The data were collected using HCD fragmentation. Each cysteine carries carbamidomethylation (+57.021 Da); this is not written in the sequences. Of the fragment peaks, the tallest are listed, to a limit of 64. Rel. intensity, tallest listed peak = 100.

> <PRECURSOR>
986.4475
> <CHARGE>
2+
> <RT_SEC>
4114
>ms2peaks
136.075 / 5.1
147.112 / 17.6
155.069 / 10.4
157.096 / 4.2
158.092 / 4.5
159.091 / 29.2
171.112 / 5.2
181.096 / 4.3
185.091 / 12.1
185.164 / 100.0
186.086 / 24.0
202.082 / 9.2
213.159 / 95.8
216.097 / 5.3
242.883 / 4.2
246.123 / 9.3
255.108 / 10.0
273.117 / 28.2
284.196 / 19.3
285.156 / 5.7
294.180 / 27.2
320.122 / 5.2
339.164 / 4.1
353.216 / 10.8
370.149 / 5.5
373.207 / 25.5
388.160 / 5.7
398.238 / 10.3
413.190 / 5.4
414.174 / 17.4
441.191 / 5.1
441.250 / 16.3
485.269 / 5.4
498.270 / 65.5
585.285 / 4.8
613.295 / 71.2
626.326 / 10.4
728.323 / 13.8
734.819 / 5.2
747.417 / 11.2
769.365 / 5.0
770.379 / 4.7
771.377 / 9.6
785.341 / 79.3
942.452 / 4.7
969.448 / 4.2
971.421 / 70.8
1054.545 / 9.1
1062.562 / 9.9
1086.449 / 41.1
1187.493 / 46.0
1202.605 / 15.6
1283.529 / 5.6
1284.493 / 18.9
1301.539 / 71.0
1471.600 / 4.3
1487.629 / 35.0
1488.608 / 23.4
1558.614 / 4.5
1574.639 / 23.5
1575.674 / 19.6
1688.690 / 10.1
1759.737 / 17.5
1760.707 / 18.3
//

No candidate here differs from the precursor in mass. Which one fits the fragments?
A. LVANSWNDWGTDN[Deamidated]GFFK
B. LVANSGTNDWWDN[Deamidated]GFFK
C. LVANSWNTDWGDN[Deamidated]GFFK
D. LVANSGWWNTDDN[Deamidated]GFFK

Answer: C (LVANSWNTDWGDN[Deamidated]GFFK).

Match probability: 0.99
Ion assignments: [(147.112, "y1"), (158.092, "internal AN-28"), (159.091, "immonium W"), (171.112, "internal VA"), (185.164, "a2"), (186.086, "internal AN"), (202.082, "internal NS"), (213.159, "b2"), (216.097, "internal NT"), (255.108, "internal ANS-18"), (273.117, "internal ANS"), (284.196, "b3"), (285.156, "internal VAN"), (294.180, "y2"), (320.122, "internal N[Deamidated]GF"), (370.149, "internal NSW-18"), (388.160, "internal NSW"), (398.238, "b4"), (441.250, "y3"), (485.269, "b5"), (498.270, "y4"), (613.295, "y5"), (728.323, "y6"), (785.341, "y7"), (971.421, "y8"), (1086.449, "y9"), (1187.493, "y10"), (1283.529, "y11-18"), (1301.539, "y11"), (1487.629, "y12"), (1574.639, "y13"), (1688.690, "y14"), (1759.737, "y15")]